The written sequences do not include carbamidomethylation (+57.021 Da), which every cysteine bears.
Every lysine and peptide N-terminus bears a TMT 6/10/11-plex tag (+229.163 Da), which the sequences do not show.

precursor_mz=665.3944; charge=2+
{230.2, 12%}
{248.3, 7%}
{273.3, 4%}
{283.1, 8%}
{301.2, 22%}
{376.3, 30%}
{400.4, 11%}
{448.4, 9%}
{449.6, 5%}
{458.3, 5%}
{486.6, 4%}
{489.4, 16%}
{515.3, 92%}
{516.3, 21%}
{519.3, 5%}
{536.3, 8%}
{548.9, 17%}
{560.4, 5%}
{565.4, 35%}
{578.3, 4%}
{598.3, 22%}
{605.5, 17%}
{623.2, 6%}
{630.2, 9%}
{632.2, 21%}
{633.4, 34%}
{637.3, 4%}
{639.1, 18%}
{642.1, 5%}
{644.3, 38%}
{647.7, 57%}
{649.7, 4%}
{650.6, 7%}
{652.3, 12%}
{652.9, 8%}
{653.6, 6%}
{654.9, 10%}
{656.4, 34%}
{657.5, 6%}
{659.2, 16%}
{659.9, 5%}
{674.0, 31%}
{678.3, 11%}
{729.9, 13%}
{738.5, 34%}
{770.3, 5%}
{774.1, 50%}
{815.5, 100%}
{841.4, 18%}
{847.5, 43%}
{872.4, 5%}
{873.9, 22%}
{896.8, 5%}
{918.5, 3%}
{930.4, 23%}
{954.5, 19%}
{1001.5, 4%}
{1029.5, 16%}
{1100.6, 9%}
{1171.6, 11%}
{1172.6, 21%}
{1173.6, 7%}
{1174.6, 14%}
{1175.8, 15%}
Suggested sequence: AVDYYLK (confidence 0.99)
Modified residues: only the fixed ones
Chemical formula: C58[13C]8H102N10[15N]2O16
Theoretical neutral mass: 1328.7746 Da
Precursor error: -0.3 ppm
Bonds covered: 6 of 6
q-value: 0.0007
From protein: Erythroid differentiation-related factor 1 (Edrf1, Q6GQV7)
Residues: 939-945
Neutral mass: 1328.774 Da
Order not shown by the fragments: none
Assignments: 273.3 [a1], 301.2 [b1], 376.3 [y1], 400.4 [b2], 489.4 [y2], 515.3 [b3], 516.3 [b3 iso1], 652.3 [y3], 656.4 [precursor-H2O^2], 678.3 [b4], 815.5 [y4], 841.4 [b5], 930.4 [y5], 954.5 [b6], 1029.5 [y6]

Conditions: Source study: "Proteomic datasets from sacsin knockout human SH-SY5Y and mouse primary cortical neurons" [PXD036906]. The sample comes from Mus musculus. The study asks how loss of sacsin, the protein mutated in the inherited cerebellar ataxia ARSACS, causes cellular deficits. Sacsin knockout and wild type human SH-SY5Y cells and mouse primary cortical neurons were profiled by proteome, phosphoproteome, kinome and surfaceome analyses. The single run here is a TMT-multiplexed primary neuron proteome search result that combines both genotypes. Protease: trypsin. Fragmented by CID. Fragment tolerance: 0.5 m/z.